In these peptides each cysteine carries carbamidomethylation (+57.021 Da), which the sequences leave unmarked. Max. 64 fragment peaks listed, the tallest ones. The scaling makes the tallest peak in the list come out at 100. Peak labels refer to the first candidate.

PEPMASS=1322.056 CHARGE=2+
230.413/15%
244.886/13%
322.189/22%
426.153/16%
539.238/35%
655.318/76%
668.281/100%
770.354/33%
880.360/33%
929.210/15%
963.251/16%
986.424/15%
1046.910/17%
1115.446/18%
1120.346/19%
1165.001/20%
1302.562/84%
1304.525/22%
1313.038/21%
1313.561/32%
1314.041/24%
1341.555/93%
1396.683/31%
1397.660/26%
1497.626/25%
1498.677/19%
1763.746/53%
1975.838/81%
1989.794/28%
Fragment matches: 322.189: y2 | 655.318: y5 | 770.354: y6 | 986.424: y8 | 1115.446: y9 | 1341.555: y11 | 1497.626: y13 | 1763.746: y15 | 1975.838: y17 | 426.153: b3 | 539.238: b4 | 668.281: b5 | 880.360: b7 | 1302.562: b11 | 1165.001: y20-NH3^2 | 1313.038: precursor-H2O^2 | 1313.561: precursor-NH3^2 | 1314.041: precursor-NH3^2 iso1
Peptide: HCQLEPDHEGVPEETDDFGEFR [99%]
Molecular formula: C112H159N31O42S
Calculated mass: 2642.0980 Da
Matched intensity: 78%
Backbone bonds with an ion: 11 of 21
From protein: Transportin-3 (TNPO3, Q9Y5L0)
Precursor neutral mass: 2642.097 Da
Order taken from the database: H1-Q3, P6-D7, H8-E9, G10-V11, P12-E13, T15-D16, F18-E20, F21-R22

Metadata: The biological material was derived from Homo sapiens. For these measurements the instrument was Q Exactive.